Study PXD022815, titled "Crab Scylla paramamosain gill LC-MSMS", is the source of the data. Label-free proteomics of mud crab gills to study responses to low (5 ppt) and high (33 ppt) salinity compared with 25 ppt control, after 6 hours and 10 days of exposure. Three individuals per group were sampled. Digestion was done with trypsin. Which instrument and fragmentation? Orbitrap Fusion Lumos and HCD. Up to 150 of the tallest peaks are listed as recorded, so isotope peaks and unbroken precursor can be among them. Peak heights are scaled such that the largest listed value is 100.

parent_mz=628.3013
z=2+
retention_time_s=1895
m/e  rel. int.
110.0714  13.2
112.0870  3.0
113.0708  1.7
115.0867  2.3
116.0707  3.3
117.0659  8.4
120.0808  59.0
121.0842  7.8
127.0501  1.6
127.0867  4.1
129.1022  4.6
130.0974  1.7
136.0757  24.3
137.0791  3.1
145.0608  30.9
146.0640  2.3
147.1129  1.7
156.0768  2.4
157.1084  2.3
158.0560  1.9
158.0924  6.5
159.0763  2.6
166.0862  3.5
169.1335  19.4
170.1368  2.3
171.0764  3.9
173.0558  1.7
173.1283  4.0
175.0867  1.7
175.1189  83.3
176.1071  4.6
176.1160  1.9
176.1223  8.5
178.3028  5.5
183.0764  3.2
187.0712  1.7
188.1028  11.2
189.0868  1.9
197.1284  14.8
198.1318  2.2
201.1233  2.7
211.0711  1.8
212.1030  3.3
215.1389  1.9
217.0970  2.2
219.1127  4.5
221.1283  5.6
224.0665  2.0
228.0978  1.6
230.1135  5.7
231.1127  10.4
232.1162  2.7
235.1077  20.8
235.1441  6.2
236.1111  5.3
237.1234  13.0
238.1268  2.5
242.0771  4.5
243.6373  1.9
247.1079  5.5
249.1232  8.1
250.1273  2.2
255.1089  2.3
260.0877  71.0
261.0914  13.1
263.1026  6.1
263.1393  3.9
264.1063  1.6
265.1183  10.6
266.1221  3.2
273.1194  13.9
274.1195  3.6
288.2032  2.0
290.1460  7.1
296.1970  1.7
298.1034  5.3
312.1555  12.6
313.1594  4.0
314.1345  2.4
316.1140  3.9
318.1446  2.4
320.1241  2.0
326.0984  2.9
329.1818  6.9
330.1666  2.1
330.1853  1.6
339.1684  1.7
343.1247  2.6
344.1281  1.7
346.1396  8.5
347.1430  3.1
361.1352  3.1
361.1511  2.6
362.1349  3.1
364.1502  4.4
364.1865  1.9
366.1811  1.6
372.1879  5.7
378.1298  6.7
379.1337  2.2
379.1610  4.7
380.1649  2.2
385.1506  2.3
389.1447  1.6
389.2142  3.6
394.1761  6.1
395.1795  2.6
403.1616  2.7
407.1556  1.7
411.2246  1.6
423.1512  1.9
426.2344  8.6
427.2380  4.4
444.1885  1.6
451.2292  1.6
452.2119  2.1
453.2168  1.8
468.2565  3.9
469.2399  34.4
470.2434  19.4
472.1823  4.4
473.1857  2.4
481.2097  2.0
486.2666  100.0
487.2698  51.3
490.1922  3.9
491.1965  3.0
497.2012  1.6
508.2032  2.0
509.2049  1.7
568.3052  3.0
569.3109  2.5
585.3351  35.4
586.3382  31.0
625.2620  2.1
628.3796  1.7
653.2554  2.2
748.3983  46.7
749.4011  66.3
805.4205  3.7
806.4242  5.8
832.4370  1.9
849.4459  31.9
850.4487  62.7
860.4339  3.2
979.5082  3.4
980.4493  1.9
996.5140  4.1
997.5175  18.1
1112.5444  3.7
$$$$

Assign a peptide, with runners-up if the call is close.
SGDFTYVPVDR
Estimated confidence: secure

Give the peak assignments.
112.0870 = immonium R-NH3, 117.0659 = a2, 120.0808 = immonium F, 121.0842 = immonium F iso1, 127.0501 = b2-H2O, 136.0757 = immonium Y, 137.0791 = immonium Y iso1, 145.0608 = b2, 146.0640 = b2 iso1, 157.1084 = y1-H2O, 158.0924 = y1-NH3, 169.1335 = internal VP-CO, 170.1368 = internal VP-CO iso1, 173.0558 = internal GD, 175.1189 = y1, 176.1223 = y1 iso1, 197.1284 = internal VP, 198.1318 = internal VP iso1, 221.1283 = internal FT-CO, 231.1127 = internal FT-H2O, 232.1162 = internal FT-H2O iso1, 235.1077 = internal DF-CO, 235.1441 = internal YV-CO, 236.1111 = internal DF-CO iso1, 237.1234 = internal TY-CO, 238.1268 = internal TY-CO iso1, 242.0771 = b3-H2O, 247.1079 = internal TY-H2O, 249.1232 = internal FT, 250.1273 = internal FT iso1, 260.0877 = b3, 261.0914 = b3 iso1, 263.1026 = internal DF, 263.1393 = internal YV, 264.1063 = internal DF iso1, 265.1183 = internal TY, 266.1221 = internal TY iso1, 273.1194 = y2-NH3, 290.1460 = y2, 296.1970 = internal VPV, 312.1555 = internal PVD, 313.1594 = internal PVD iso1, 320.1241 = internal GDF, 346.1396 = internal DFT-H2O, 347.1430 = internal DFT-H2O iso1, 364.1502 = internal DFT, 364.1865 = internal TYV, 372.1879 = y3-NH3, 379.1610 = a4, 380.1649 = a4 iso1, 389.1447 = b4-H2O, 389.2142 = y3, 407.1556 = b4, 411.2246 = internal VPVD, 468.2565 = y4-H2O, 469.2399 = y4-NH3, 470.2434 = y4-NH3 iso1, 486.2666 = y4, 487.2698 = y4 iso1, 490.1922 = b5-H2O, 508.2032 = b5, 568.3052 = y5-NH3, 585.3351 = y5, 653.2554 = b6-H2O, 748.3983 = y6, 849.4459 = y7, 996.5140 = y8